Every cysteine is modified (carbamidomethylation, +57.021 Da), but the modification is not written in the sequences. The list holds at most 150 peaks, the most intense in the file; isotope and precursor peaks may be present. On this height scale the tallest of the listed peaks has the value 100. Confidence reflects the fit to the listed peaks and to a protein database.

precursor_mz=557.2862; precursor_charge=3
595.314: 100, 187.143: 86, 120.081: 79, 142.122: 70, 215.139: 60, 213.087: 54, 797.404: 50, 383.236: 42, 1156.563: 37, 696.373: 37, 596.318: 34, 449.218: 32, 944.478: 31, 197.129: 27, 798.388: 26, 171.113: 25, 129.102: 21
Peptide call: LTLGEPDFTTPDHVK (99%)
Chemical formula: C75H116N18O25 | Matched intensity: 84% | Bonds covered: 7 of 14 | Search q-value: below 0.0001 | Neutral mass: 1668.837 Da | Order taken from the database: L1-T2, L3-E5, P6-D7, P11-D12, H13-K15
Labelled peaks: F immonium = 120.081 | y1-H2O = 129.102 | int. LG = 171.113 | a2 = 187.143 | b2-H2O = 197.129 | int. PD = 213.087 | b2 = 215.139 | y3 = 383.236 | y5 = 595.314 | y5 13C = 596.318 | y6 = 696.373 | y7 = 797.404 | y8 = 944.478 | y10 = 1156.563

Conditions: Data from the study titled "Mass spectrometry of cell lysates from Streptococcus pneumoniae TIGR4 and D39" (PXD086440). Species in the dataset: Streptococcus pneumoniae TIGR4 and Streptococcus pneumoniae D39. The sample: strain: D39; genotype: wild type; material: cell lysate; extract: size-exclusion fractions 4-5, >10 kDa, SDS-PAGE band. enzyme=trypsin. The instrument used was Q Exactive HF.